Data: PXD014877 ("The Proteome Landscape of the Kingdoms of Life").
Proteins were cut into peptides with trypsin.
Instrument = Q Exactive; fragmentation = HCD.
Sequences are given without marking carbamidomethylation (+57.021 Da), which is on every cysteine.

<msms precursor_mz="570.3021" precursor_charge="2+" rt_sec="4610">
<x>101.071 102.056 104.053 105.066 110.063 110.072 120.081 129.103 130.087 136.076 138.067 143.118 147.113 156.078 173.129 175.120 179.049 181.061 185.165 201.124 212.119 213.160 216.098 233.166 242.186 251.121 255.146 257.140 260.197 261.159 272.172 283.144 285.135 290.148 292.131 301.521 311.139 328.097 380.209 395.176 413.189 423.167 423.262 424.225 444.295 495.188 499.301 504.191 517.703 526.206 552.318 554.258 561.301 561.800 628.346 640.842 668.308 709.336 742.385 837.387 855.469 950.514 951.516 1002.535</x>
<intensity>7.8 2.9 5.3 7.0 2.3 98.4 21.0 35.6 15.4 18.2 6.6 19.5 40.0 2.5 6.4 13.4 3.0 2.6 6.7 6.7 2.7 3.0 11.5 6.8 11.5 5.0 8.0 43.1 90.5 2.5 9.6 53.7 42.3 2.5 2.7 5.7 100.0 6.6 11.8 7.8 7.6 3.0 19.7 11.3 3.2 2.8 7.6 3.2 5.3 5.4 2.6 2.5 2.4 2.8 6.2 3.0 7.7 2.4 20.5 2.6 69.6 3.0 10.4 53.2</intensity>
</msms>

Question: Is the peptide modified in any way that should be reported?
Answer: No.

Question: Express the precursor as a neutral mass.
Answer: The expression (m/z − 1.00728) × 2 evaluates to 1138.590 Da.

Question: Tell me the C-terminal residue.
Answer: R, arginine.

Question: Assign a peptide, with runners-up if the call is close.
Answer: HFLNENLPR
Match probability: 0.99

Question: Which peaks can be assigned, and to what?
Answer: 175.120 (y1), 272.172 (y2), 499.301 (y4), 628.346 (y5), 742.385 (y6), 855.469 (y7), 1002.535 (y8), 285.135 (b2), 255.146 (y2-NH3), 380.209 (b3-H2O), 257.140 (a2), 561.301 (parent-H2O++), 233.166 (int. FL-CO), 261.159 (int. FL), 102.056 (immonium E), 110.072 (immonium H), 120.081 (immonium F), 561.800 (parent-H2O++ isotope)

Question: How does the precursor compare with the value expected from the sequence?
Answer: Theoretical m/z = 570.3014, thus error = +1.1 ppm.